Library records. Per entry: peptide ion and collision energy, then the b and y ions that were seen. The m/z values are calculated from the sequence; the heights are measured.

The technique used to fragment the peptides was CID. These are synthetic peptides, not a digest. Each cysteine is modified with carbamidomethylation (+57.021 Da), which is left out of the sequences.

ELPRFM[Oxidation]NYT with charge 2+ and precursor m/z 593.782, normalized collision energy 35
243.134 8 b2+
283.129 6 y2+
397.172 5 y3+
472.718 59 y7++
496.288 5 b4+
529.260 2 y8++
534.253 100 b8++
544.207 8 y4+
643.356 3 b5+
691.276 5 y5+
790.392 8 b6+
847.377 2 y6+
904.435 6 b7+
944.429 41 y7+
1067.498 3 b8+

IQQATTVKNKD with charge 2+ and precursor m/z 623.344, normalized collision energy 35
242.150 50 b2+
262.140 12 y2+
370.208 17 b3+
376.183 29 y3+
441.246 36 b4+
502.772 31 y9++
504.278 36 y4+
542.293 5 b5+
556.825 100 b10++
566.801 64 y10++
603.346 45 y5+
643.341 10 b6+
704.394 43 y6+
805.441 60 y7+
876.479 36 y8+
984.547 12 b9+
1004.537 60 y9+

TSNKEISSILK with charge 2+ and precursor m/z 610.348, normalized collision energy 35
189.087 1 b2+
260.197 9 y2+
373.281 4 y3+
395.239 3 y7++
431.225 16 b4+
459.287 6 y8++
460.313 16 y4+
480.753 2 b9++
516.308 100 y9++
537.295 1 b10++
547.345 38 y5+
560.267 31 b5+
660.429 25 y6+
673.352 13 b6+
760.384 8 b7+
789.472 46 y7+
847.416 3 b8+
960.500 10 b9+
1031.609 9 y9+
1073.584 15 b10+

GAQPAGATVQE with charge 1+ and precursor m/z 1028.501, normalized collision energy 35
425.214 2 b5+
476.235 2 y4+
547.272 1 y5+
553.273 11 b7+
604.294 6 y6+
654.321 11 b8+
753.389 57 b9+
772.384 100 y8+
881.448 35 b10+
900.442 18 y9+

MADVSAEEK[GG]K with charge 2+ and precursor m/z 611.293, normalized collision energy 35
203.085 7 b2+
318.112 37 b3+
389.251 52 y2+
403.206 3 y6++
417.180 16 b4+
452.740 4 y7++
504.212 8 b5+
510.254 28 y8++
518.293 16 y3+
545.772 13 y9++
575.249 7 b6+
647.336 22 y4+
704.292 6 b7+
718.373 38 y5+
805.405 100 y6+
833.335 9 b8+
904.473 14 y7+
1019.500 21 y8+
1075.472 8 b9+
1090.537 4 y9+

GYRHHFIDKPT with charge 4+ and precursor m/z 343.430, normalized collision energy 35
120.066 17 y1+
217.118 25 y2+
217.775 8 b5+++
230.624 8 y4++
257.630 17 b4++
266.798 4 b6+++
287.166 25 y5++
304.493 33 b7+++
326.159 58 b5++
332.175 62 y8+++
360.700 12 y6++
377.193 4 b3+
384.209 17 y9+++
385.533 25 b9+++
399.693 100 b6++
417.884 33 b10+++
438.563 17 y10+++
456.235 25 b7++
460.240 96 y4+
513.749 21 b8++
573.324 4 y5+
577.796 4 b9++

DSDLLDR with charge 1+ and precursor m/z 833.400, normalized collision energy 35
318.093 5 b3+
403.230 2 y3+
431.177 4 b4+
516.314 86 y4+
544.261 5 b5+
631.341 8 y5+
659.288 5 b6+
718.373 100 y6+

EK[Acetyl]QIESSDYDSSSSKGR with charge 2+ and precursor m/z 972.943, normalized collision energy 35
300.155 8 b2+
360.235 3 y3+
412.199 3 y8++
428.214 14 b3+
447.267 8 y4+
480.219 2 b8++
534.299 12 y5+
541.298 7 b4+
551.244 7 y10++
561.751 2 b9++
619.265 3 b10++
621.331 23 y6+
638.276 14 y12++
662.781 3 b11++
670.341 9 b5+
702.797 9 y13++
708.363 100 y7+
749.813 2 b13++
757.373 8 b6+
759.339 6 y14++
793.329 2 b14++
823.390 41 y8+
844.405 21 b7+
885.887 11 b16++
908.421 54 y16++
959.432 14 b8+
986.454 68 y9+
1101.481 35 y10+
1122.495 3 b9+
1188.513 40 y11+
1237.522 19 b10+
1275.545 94 y12+
1324.554 3 b11+
1404.587 69 y13+
1411.586 2 b12+
1517.671 26 y14+
1645.730 14 y15+
1713.745 4 b15+

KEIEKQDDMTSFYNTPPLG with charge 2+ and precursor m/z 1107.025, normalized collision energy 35
371.229 2 b3+
383.229 84 y4+
484.277 11 y5+
500.271 5 b4+
559.263 3 b9++
598.320 3 y6+
609.787 2 b10++
628.366 9 b5+
653.303 3 b11++
726.837 2 b12++
756.425 7 b6+
761.383 7 y7+
808.369 4 b13++
857.393 5 y15++
865.391 7 b14++
871.452 30 b7+
908.451 14 y8+
915.914 11 b15++
921.914 3 y16++
964.441 13 b16++
978.456 9 y17++
986.479 38 b8+
995.483 20 y9+
1012.967 9 b17++
1042.978 81 y18++
1069.509 90 b18++
1096.531 1 y10+
1117.519 10 b9+
1218.567 21 b10+
1227.571 8 y11+
1305.599 12 b11+
1342.598 7 y12+
1452.667 27 b12+
1457.625 3 y13+
1585.684 3 y14+
1615.731 22 b13+
1713.779 8 y15+
1729.774 21 b14+
1830.821 100 b15+
1842.821 3 y16+
1955.906 3 y17+

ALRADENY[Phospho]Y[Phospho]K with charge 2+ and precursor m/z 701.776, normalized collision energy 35
328.672 3 b6++
341.230 34 b3+
390.142 27 y2+
412.267 11 b4+
438.632 2 y5++
496.146 6 y6++
507.208 4 b8++
527.294 100 b5+
531.664 13 y7++
609.715 44 y8++
628.723 13 b9++
633.172 15 y3+
656.336 46 b6+
666.257 27 y9++
747.215 31 y4+
770.379 18 b7+
876.258 10 y5+
991.285 23 y6+
1013.409 33 b8+
1062.322 37 y7+
1218.423 2 y8+
1256.438 29 b9+

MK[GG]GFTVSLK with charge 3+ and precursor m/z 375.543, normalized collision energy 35
147.113 4 y1+
174.118 3 y3++
187.596 6 b2++
223.652 12 y4++
260.197 6 y2+
274.176 15 y5++
289.641 8 b4++
340.165 24 b5++
347.229 100 y3+
347.710 19 y6++
389.699 10 b6++
431.207 3 b3+
433.215 3 b7++
446.297 41 y4+
489.758 2 b8++
497.290 28 y8++
547.345 22 y5+
578.276 10 b4+
679.323 14 b5+
751.435 2 y7+